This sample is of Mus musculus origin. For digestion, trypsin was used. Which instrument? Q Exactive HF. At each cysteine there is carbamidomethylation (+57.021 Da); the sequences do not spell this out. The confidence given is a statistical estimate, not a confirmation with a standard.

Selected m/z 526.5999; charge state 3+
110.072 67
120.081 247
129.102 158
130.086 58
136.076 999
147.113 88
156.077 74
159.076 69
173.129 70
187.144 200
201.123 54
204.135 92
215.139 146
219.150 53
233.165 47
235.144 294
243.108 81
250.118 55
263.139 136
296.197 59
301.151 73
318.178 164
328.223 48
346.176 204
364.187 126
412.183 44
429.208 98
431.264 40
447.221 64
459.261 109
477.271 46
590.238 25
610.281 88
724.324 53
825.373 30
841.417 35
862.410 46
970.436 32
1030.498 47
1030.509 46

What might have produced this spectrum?
YVTLIYTNYENGK
Estimated confidence: 99%
Not ruled out: none in contention

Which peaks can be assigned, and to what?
{"imm Y": 136.076, "a2": 235.144, "b3-H2O": 346.176, "internal TL-CO": 187.144, "y3": 318.178, "y1-H2O": 129.102, "internal TL": 215.139, "b2": 263.139, "b3": 364.187, "b4-H2O": 459.261, "y4-H2O": 429.208, "y2": 204.135, "y1": 147.113, "y5": 610.281, "y3-NH3": 301.151, "internal VT-CO": 173.129, "y4": 447.221, "y1-NH3": 130.086, "internal VT": 201.123, "y6": 724.324, "internal TLI": 328.223, "b4": 477.271, "y8-H2O": 970.436, "y7": 825.373}

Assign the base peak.
Peak m/z 136.076 -> imm Y: the immonium ion of tyrosine.